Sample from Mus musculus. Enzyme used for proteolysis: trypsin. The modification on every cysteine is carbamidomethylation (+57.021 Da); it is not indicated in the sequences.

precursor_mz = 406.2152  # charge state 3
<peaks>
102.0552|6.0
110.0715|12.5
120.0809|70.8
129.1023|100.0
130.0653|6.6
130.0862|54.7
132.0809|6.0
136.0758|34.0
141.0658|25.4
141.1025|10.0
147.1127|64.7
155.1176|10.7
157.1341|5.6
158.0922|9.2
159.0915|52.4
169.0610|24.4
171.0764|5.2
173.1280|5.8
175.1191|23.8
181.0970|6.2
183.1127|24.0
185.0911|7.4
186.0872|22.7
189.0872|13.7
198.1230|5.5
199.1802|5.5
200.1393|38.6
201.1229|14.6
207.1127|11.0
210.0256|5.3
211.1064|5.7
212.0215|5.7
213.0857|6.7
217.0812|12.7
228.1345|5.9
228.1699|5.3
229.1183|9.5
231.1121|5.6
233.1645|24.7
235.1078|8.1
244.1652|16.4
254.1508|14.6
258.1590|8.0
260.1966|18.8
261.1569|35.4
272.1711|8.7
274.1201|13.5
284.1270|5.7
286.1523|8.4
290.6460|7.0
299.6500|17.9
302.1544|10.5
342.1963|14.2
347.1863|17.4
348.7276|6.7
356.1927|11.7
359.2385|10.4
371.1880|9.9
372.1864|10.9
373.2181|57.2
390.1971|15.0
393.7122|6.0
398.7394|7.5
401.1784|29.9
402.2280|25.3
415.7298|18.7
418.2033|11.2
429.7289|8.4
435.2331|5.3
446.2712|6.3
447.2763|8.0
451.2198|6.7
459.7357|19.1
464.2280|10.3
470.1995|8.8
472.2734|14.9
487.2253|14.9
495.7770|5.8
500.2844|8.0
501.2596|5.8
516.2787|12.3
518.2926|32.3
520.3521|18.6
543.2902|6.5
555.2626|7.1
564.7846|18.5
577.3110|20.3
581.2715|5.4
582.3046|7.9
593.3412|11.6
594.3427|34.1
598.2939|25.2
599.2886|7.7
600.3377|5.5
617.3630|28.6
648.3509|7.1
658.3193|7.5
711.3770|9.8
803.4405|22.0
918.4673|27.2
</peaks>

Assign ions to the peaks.
E immonium	102.0552
y1-H2O	129.1023
y1-NH3	130.0862
y1	147.1127
a2	158.0922
W immonium	159.0915
b2-NH3	169.0610
b2	186.0872
y2	261.1569
y3-H2O	372.1864
y3	390.1971
y6-NH3^2+	393.7122
internal-DWV	401.1784
y6^2+	402.2280
y7-NH3^2+	451.2198
y7^2+	459.7357
y4-H2O	500.2844
y8^2+	516.2787
y4	518.2926
internal-WVKE	543.2902
y9-NH3^2+	564.7846
y5-NH3	600.3377
y5	617.3630
y6	803.4405
y7	918.4673

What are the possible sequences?
ANIDWVKENK
Certainty: almost certain

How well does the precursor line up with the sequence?
The error is -0.8 ppm, given a calculated m/z of 406.2155.

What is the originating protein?
Aminopeptidase N (Anpep, P97449), residues 945 to 954.

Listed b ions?
b2.

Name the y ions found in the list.
y1, y2, y3, y4, y5, y6, y7 and y8.